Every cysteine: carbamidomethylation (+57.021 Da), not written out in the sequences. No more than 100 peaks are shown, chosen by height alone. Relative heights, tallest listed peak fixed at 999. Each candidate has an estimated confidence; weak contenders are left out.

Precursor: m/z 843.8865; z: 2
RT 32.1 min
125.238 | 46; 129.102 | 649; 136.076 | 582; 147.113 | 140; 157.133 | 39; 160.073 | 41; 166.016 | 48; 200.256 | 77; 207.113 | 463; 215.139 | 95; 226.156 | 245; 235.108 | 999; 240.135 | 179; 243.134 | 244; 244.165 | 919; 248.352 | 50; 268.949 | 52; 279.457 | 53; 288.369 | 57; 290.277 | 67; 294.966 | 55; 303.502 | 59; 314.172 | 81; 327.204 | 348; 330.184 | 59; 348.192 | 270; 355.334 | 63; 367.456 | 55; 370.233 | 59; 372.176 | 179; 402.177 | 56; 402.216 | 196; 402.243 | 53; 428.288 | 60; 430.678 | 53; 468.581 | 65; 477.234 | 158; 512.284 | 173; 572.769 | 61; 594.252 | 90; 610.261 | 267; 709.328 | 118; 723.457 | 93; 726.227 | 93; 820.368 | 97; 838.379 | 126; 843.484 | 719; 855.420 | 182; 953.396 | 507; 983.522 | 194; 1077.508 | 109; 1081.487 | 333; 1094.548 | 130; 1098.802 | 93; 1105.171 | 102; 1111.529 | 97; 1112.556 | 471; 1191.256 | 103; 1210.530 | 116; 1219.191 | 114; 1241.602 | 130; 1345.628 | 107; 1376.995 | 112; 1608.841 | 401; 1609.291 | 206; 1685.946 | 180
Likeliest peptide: YALEEKDEVANT[+79.9663]PK
Probability: 99%
Alternatives: none found
Modified residues: phosphorylation on T12
Calculated monoisotopic mass: 1685.7549 Da
Precursor mass error: +2.1 ppm
Share of listed intensity explained: 65%
Order not shown by the fragments: Y1-A2, D7-E8, A10-T12
Explained peaks: 129.102 = y1-H2O; 136.076 = Imm-Y; 147.113 = y1; 207.113 = a2; 215.139 = internal LE-CO; 226.156 = y2-H2O; 235.108 = b2; 243.134 = internal LE; 244.165 = y2; 314.172 = internal ALE; 327.204 = y3-H3PO4; 330.184 = b3-H2O; 348.192 = b3; 372.176 = internal LEE; 477.234 = b4; 512.284 = y5-H3PO4; 610.261 = y5; 709.328 = y6; 855.420 = y8-H3PO4; 953.396 = y8; 983.522 = y9-H3PO4; 1077.508 = b9; 1081.487 = y9; 1112.556 = y10-H3PO4; 1210.530 = y10; 1241.602 = y11-H3PO4; 1345.628 = b12-H3PO4

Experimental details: Organism of origin: Schistosoma mansoni. The sample: material: esophageal fragment; time: adult, 45 days after mouse infection. The digesting enzyme was trypsin.